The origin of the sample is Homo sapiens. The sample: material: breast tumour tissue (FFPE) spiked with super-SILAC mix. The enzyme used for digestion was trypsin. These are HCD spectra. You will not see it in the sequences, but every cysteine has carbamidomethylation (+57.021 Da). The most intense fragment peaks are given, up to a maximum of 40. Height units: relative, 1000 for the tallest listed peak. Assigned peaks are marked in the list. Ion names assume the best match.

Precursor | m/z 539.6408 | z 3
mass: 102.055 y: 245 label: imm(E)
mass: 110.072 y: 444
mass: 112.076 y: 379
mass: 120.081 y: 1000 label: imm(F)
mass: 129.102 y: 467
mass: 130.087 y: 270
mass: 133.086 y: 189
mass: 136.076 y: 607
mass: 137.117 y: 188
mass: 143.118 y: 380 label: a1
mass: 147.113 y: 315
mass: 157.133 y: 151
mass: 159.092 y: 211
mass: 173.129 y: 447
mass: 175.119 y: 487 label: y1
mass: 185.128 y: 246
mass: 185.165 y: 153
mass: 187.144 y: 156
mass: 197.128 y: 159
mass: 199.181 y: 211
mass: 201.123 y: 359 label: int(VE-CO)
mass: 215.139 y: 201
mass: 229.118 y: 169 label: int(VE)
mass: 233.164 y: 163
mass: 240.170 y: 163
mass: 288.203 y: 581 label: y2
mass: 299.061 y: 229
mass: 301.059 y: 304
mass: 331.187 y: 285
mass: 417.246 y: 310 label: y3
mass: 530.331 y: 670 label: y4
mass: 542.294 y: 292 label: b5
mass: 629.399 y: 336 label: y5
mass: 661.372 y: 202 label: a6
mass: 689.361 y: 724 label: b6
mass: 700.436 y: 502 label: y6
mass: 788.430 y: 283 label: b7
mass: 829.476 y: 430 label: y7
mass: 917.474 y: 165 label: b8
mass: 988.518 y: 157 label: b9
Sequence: (+42.01)-KGGKEFVEAVLELR - 0.70; else KGGK(+42.01)EFVEAVLELR - 0.30
Protein match: Core histone macro-H2A.1 (MACROH2A1, O75367) | Position in protein: 233-246 | Organism: Homo sapiens